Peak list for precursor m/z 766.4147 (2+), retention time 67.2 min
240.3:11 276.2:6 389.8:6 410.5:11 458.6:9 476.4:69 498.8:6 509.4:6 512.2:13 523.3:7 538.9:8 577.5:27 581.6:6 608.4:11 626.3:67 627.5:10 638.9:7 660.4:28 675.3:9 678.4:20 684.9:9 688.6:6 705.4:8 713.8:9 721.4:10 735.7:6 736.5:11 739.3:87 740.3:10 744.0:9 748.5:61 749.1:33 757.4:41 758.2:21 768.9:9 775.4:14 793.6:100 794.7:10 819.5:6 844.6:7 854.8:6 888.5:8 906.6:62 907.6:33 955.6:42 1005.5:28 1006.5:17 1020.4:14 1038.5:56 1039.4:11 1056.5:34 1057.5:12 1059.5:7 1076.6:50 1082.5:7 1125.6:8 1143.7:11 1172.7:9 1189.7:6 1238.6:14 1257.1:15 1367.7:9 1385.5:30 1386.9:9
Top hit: AGDVIAVLDTTSLEK, very strong
Modified residues: none; Calculated monoisotopic mass: 1530.8141 Da; Matched intensity: 69%; Protein: Multidrug resistance efflux pump (SAMN02745229_00977, A0A1M5WAN8); Protein positions: 220-234; Species: Butyrivibrio fibrisolvens; Observed mass: 1530.815 Da
Matched peaks: y2 at 276.2; y4 at 476.4; b6-H2O at 509.4; y10(2+) at 538.9; y5 at 577.5; b7-H2O at 608.4; b7 at 626.3; b7 isotope at 627.5; y6-H2O at 660.4; y6 at 678.4; b8-H2O at 721.4; b8 at 739.3; b8 isotope at 740.3; p-H2O(2+) at 757.4; y7-H2O at 775.4; y7 at 793.6; y7 isotope at 794.7; y8-H2O at 888.5; y8 at 906.6; y8 isotope at 907.6; b10 at 955.6; y9 at 1005.5; y9 isotope at 1006.5; b11 at 1056.5; b11 isotope at 1057.5; y10-NH3 at 1059.5; y10 at 1076.6; b12-H2O at 1125.6; b12 at 1143.7; y11-NH3 at 1172.7; y11 at 1189.7; b13-H2O at 1238.6; b14-H2O at 1367.7; b14 at 1385.5

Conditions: Enzyme: trypsin. The peptide ions were fragmented by CID. Expect fragment mass errors of up to 0.5 m/z.